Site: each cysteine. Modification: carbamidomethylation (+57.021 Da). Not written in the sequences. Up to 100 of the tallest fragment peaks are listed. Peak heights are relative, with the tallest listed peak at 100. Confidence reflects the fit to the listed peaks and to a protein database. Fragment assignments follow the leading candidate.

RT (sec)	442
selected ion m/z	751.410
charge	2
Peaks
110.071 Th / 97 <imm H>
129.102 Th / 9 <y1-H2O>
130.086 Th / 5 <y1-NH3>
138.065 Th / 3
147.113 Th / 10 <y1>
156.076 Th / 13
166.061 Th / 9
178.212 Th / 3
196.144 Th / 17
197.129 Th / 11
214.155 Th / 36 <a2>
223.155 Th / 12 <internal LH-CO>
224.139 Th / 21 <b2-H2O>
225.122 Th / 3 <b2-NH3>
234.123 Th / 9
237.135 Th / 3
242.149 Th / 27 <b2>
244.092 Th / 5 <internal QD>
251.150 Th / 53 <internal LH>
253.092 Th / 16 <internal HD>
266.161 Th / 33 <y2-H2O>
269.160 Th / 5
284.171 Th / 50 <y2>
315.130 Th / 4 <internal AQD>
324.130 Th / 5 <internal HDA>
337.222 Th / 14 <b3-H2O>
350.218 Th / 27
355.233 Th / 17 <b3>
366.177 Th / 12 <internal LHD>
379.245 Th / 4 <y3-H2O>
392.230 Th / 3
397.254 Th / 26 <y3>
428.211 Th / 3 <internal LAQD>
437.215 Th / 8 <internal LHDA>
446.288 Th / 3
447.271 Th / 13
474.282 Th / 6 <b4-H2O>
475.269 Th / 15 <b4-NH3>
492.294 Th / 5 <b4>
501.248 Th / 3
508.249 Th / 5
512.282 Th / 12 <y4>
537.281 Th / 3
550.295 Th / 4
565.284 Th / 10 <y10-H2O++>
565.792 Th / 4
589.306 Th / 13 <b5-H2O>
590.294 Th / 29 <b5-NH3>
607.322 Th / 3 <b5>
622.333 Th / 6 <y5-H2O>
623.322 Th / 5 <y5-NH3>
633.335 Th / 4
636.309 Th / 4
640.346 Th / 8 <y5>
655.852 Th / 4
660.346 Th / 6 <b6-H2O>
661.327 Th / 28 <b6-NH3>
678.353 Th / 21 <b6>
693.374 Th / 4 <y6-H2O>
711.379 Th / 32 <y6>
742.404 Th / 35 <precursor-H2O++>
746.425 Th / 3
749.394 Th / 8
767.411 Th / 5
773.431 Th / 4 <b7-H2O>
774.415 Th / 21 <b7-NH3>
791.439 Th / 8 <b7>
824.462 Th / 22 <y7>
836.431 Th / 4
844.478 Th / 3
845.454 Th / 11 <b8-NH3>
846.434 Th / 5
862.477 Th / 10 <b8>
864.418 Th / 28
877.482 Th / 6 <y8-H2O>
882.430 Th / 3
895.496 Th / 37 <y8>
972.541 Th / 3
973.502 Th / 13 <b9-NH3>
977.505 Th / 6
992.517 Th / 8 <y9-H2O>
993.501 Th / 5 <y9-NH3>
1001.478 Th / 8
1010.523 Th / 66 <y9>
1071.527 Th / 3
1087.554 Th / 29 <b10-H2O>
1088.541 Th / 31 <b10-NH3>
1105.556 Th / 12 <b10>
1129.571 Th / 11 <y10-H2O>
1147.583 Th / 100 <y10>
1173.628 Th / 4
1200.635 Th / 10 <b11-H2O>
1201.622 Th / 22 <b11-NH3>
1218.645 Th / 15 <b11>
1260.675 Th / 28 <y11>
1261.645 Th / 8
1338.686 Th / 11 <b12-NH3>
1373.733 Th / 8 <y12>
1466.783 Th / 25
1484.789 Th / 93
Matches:
#1 QLLHDALAQDLHK - 99%
Modified residues: none
Share of listed intensity explained: 77%
Bond coverage: 12 of 12
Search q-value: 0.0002
Measured neutral mass: 1500.805 Da
Order taken from the database: none

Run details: Proteins were subjected to digestion with trypsin. Instrument: Orbitrap Fusion Lumos.